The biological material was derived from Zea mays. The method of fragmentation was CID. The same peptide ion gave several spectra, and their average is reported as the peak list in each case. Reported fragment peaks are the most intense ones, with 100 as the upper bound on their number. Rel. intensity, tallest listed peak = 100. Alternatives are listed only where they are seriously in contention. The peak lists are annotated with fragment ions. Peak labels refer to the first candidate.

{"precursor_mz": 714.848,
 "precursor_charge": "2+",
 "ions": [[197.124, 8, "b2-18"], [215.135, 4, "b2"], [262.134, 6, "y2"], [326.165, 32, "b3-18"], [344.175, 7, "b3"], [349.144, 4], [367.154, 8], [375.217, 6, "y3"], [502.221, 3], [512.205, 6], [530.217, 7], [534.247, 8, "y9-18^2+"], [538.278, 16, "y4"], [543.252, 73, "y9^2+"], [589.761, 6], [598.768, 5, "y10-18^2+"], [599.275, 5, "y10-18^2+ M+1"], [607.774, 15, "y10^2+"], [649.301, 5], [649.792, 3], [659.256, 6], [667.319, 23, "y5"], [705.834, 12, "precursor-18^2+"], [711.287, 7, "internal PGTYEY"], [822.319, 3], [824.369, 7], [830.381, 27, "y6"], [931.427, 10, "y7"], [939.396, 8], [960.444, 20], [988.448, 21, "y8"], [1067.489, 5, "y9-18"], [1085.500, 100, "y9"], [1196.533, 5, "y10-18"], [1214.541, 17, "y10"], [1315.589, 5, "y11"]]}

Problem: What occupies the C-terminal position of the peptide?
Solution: Lysine (K).

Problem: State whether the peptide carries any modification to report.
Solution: None to report.

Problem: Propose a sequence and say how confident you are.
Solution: LTEPGTYEYLDK
ID confidence: almost certain

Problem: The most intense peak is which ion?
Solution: The peak at m/z 1085.500 is the ion y9, which here means the last 9 residues (PGTYEYLDK), charge 1+.

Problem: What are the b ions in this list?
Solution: b2 and b3.